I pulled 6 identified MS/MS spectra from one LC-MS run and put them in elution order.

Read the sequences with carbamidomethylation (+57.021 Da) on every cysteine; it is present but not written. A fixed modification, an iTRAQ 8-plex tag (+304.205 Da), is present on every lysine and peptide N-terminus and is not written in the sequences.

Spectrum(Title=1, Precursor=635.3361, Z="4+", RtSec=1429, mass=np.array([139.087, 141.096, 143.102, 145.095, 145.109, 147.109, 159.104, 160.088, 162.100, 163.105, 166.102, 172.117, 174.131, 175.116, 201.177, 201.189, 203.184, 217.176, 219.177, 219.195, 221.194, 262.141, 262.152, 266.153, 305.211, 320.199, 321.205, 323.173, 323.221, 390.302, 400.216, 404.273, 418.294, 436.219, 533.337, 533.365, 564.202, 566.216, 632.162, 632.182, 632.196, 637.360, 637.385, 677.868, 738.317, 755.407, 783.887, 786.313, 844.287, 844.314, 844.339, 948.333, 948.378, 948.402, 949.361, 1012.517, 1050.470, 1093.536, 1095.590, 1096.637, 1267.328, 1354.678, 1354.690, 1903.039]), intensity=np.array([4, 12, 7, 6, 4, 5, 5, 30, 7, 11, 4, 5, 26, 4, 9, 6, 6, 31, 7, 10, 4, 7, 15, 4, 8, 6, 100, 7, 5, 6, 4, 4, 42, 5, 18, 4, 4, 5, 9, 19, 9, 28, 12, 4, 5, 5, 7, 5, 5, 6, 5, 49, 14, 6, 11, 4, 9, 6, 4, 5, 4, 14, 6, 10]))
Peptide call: LPPATSTPDPSKTEMDSR
Est. probability: 0.90
Elemental formula: C94[13C]14H180N28[15N]2O37S | Backbone bonds with an ion: 7 of 17 | Residues whose order the peaks leave open: P3-T7, P8-D9, P10-K12, T13-D16
Peak assignments: 175.12 = y1; 262.15 = y2; 738.32 = y6; 1354.69 = y9; 783.89 = y11++; 1012.52 = y16++; 418.29 = b1; 390.30 = a1; 305.21 = intact tag

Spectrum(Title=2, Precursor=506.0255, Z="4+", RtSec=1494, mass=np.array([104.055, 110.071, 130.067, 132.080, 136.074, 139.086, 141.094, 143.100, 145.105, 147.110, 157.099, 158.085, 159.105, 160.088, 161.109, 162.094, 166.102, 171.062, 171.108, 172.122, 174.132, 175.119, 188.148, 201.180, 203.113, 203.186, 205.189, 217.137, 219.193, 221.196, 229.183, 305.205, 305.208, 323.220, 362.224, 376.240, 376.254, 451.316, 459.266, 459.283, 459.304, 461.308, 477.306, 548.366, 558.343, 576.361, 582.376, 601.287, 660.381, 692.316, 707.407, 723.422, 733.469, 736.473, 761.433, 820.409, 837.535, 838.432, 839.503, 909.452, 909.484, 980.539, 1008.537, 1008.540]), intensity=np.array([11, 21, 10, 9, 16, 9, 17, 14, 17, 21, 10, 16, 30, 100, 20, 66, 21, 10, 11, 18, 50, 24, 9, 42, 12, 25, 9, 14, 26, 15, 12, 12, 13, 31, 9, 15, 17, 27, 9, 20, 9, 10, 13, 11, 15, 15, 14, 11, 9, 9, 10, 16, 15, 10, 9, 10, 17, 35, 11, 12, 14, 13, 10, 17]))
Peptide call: ATVMLYDDSNKR
Est. probability: 0.90
Elemental formula: C73[13C]14H145N23[15N]2O27S | Backbone bonds with an ion: 5 of 11 | Residues whose order the peaks leave open: L5-K11
Peak assignments: 175.12 = y1; 376.25 = b1; 477.31 = b2; 576.36 = b3; 707.41 = b4; 459.28 = b2-H2O; 548.37 = a3; 104.06 = immonium M; 136.07 = immonium Y

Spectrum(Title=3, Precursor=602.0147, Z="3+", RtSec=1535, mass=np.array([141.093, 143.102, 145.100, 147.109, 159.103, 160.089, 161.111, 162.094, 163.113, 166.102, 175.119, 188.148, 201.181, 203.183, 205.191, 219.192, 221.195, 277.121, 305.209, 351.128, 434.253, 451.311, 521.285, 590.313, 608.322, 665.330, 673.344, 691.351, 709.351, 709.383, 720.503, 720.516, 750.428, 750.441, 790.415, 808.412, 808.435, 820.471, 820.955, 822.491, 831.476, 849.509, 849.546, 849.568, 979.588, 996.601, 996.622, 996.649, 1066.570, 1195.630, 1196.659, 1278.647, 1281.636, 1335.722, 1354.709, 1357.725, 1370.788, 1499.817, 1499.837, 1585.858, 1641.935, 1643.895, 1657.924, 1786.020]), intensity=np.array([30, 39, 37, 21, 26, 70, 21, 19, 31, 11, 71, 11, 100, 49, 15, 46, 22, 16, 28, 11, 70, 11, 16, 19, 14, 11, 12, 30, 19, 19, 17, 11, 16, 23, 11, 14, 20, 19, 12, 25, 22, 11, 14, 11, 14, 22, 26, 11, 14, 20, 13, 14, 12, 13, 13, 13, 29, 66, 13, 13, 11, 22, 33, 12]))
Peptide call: ESSTVFELKR
Est. probability: 0.99
Elemental formula: C66[13C]14H134N20[15N]2O24 | Backbone bonds with an ion: 7 of 9 | Residues whose order the peaks leave open: T4-V5, L8-K9
Peak assignments: 175.12 = y1; 720.50 = y3; 849.55 = y4; 996.62 = y5; 1370.79 = y9; 434.25 = b1; 521.29 = b2; 608.32 = b3; 808.44 = b5; 979.59 = y5-NH3; 590.31 = b3-H2O; 691.35 = b4-H2O; 790.42 = b5-H2O

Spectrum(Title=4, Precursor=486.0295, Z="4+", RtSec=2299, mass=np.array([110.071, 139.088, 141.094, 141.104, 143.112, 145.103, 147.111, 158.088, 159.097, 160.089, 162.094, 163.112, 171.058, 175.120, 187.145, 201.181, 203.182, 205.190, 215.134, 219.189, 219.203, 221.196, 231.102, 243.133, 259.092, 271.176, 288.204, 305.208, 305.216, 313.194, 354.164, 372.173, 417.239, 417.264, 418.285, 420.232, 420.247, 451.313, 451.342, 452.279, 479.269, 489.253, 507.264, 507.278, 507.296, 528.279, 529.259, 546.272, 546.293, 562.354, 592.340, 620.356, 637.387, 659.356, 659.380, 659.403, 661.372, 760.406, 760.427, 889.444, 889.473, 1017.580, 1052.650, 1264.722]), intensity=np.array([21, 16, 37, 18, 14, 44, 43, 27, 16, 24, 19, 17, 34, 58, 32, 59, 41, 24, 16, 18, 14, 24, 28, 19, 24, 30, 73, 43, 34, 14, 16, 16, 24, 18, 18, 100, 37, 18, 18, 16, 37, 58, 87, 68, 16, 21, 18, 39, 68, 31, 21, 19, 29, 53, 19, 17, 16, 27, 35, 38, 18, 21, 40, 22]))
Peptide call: DSLKETIEELR
Est. probability: 0.99
Elemental formula: C70[13C]14H145N21[15N]2O28 | Backbone bonds with an ion: 10 of 10 | Residues whose order the peaks leave open: none
Peak assignments: 175.12 = y1; 288.20 = y2; 417.24 = y3; 546.29 = y4; 659.38 = y5; 760.43 = y6; 889.47 = y7; 661.37 = y8++; 420.23 = b1; 507.28 = b2; 620.36 = b3; 1052.65 = b4; 271.18 = y2-NH3; 528.28 = y4-H2O; 529.26 = y4-NH3; 489.25 = b2-H2O; 1264.72 = b6-H2O; 479.27 = a2; 305.22 = intact tag

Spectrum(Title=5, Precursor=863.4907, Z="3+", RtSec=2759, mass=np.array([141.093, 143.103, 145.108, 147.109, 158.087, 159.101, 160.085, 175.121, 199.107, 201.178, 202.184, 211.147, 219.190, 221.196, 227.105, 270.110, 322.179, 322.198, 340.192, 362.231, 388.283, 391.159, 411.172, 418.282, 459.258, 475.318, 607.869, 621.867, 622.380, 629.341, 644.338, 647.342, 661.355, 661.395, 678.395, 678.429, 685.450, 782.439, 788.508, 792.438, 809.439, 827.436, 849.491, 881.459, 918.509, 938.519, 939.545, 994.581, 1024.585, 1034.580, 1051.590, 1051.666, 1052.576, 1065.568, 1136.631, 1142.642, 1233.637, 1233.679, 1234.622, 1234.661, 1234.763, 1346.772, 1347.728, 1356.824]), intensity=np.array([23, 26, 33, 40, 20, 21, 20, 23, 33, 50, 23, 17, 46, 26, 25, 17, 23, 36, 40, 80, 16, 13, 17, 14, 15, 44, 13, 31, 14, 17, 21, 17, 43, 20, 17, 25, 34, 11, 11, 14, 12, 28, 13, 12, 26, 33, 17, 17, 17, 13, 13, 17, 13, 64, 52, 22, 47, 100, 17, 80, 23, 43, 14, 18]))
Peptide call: GPSTYKIPAFGSIPIEFR
Est. probability: 0.90
Elemental formula: C108[13C]14H190N28[15N]2O31 | Backbone bonds with an ion: 8 of 17 | Residues whose order the peaks leave open: P2-K6, G11-I13, P14-F17
Peak assignments: 175.12 = y1; 661.36 = y5; 918.51 = y8; 1065.57 = y9; 1136.63 = y10; 1233.68 = y11; 1346.77 = y12; 362.23 = b1; 621.87 = b6++; 644.34 = y5-NH3; 322.18 = y5-H2O++

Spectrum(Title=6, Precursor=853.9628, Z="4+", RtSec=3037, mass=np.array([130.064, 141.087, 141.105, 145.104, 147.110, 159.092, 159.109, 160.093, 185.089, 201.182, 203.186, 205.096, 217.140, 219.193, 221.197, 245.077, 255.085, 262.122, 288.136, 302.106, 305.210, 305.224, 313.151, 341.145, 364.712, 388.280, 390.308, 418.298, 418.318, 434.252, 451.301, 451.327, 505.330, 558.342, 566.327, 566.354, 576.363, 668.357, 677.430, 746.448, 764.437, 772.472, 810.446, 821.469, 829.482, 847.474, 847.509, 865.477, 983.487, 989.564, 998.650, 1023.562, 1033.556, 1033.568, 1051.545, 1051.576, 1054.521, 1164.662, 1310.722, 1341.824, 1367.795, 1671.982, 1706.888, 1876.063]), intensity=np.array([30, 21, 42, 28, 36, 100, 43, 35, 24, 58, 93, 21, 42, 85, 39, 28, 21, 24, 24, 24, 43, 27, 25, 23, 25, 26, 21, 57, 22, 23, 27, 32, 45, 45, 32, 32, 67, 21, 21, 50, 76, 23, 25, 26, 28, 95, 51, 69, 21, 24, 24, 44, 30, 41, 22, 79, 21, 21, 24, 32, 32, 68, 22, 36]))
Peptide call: LSATSTWLEDEGFGATTVMLKDK
Est. probability: 0.99
Elemental formula: C131[13C]21H246N35[15N]3O47S | Backbone bonds with an ion: 13 of 22 | Residues whose order the peaks leave open: T4-S5, E9-E11, G12-F13, G14-A15, V18-L20, D22-K23
Peak assignments: 566.35 = y2; 998.65 = y3; 1341.82 = y6; 772.47 = y8++; 1671.98 = y10; 1876.06 = y12; 418.30 = b1; 505.33 = b2; 576.36 = b3; 764.44 = b5; 865.48 = b6; 1051.58 = b7; 1164.66 = b8; 746.45 = b5-H2O; 847.47 = b6-H2O; 1033.57 = b7-H2O; 390.31 = a1; 677.43 = internal MLK; 159.09 = immonium W

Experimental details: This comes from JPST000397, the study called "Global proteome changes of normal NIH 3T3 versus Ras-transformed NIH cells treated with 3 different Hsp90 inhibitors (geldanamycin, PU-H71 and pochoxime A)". Sample organism: Mus musculus. The sample: material: cultured fibroblast cells; time: 24 h treatment; medium: DMEM with 10% fetal bovine serum; mixed in run: normal NIH-3T3 and Ras-transformed NIH-3T3 cells treated with vehicle (DMSO), geldanamycin, PU-H71 or pochoxime A. Digestion enzyme: trypsin. Data were collected on TripleTOF 5600.